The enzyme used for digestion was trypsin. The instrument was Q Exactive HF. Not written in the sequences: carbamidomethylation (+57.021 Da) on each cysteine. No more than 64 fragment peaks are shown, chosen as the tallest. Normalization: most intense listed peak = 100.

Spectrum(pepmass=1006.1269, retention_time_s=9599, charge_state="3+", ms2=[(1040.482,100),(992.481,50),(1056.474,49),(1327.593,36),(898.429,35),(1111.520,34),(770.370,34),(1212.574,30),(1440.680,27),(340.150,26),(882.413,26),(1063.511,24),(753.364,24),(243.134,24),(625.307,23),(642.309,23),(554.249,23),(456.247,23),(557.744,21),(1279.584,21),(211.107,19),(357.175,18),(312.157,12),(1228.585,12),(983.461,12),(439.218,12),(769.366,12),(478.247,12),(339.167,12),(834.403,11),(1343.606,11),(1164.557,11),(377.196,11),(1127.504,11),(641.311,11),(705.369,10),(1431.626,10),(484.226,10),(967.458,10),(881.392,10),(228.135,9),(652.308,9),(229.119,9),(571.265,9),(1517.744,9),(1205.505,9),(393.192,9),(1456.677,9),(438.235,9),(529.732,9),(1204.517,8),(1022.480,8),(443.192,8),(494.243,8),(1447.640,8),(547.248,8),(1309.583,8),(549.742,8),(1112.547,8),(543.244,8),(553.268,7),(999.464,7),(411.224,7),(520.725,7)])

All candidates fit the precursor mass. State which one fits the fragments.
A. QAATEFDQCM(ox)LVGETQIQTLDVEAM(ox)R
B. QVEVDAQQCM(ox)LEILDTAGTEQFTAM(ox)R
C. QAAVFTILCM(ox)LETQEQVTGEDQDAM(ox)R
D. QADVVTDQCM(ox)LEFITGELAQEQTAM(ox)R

Choose B, QVEVDAQQCM(ox)LEILDTAGTEQFTAM(ox)R. The b and y ion matches total 2 for A, 19 for B, 1 for C and 4 for D.

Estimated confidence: firm, 99%
Annotation: 211.107 -> b(2)-NH3, 228.135 -> b(2), 229.119 -> int. VE, 243.134 -> int. LE, 312.157 -> y(5)-H2O++, 339.167 -> b(3)-H2O, 340.150 -> b(3)-NH3, 357.175 -> b(3), 393.192 -> y(3), 438.235 -> b(4)-H2O, 439.218 -> b(4)-NH3, 443.192 -> int. DAQQ, 456.247 -> b(4), 494.243 -> y(4), 553.268 -> b(5)-H2O, 554.249 -> b(5)-NH3, 571.265 -> b(5), 641.311 -> y(5), 642.309 -> b(6), 705.369 -> y(6)-CH4SO, 769.366 -> y(6), 770.370 -> b(7), 881.392 -> b(8)-NH3, 898.429 -> b(8), 992.481 -> y(9)-CH4SO, 999.464 -> y(8), 1056.474 -> y(9), 1127.504 -> y(10), 1205.505 -> b(10), 1228.585 -> y(11), 1343.606 -> y(12), 1447.640 -> b(12), 1456.677 -> y(13)